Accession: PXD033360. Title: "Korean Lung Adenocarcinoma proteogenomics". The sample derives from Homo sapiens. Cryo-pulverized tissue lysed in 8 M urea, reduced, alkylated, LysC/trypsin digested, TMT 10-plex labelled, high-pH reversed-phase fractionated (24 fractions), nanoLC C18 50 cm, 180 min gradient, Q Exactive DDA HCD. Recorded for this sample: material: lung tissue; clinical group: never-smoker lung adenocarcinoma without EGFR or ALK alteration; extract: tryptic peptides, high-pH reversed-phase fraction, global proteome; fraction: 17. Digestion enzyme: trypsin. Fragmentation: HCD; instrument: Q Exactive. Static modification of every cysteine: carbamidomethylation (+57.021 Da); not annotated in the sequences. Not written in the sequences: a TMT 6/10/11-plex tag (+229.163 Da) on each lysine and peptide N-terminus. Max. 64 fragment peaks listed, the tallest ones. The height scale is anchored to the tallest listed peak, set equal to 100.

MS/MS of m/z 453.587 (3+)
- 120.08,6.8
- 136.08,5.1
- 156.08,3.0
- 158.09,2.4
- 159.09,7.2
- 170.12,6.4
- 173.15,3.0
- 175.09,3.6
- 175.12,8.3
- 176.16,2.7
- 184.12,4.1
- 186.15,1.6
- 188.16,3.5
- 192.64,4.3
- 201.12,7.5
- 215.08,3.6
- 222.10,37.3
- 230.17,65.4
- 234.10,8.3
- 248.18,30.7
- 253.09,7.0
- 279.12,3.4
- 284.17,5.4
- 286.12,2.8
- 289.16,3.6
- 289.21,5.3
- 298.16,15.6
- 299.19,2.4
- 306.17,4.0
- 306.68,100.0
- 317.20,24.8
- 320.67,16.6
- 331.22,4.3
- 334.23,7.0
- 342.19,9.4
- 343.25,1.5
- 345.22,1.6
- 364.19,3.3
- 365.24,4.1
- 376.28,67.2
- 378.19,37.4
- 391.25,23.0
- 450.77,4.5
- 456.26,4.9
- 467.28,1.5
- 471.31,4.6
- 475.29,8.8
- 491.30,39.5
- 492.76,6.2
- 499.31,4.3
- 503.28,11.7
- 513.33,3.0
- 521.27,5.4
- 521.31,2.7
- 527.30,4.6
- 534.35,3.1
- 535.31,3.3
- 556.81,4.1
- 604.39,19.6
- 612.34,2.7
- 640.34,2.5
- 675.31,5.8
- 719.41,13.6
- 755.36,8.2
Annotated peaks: {"imm. W": 159.09, "cleaved tag": 230.17, "a1": 289.21, "b1": 317.20, "b3^2+": 320.67, "y1": 376.28, "b4^2+": 378.19, "a2": 475.29, "y2": 491.30, "b2": 503.28, "y3": 604.39, "a3": 612.34, "b3": 640.34, "y4": 719.41, "b4": 755.36}
Proposed peptide: SWHDIDK
Probability: 99%
PTMs: only the fixed ones | Molecular formula: C56[13C]8H97N13[15N]2O17 | Explained intensity: 45% | Bond coverage: 6 of 6 | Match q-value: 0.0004 | From protein: Protein transport protein Sec23A (SEC23A, Q15436) | Protein positions: 312-318 | Species: Homo sapiens | Observed mass: 1357.739 Da | Residues the ladder does not order: none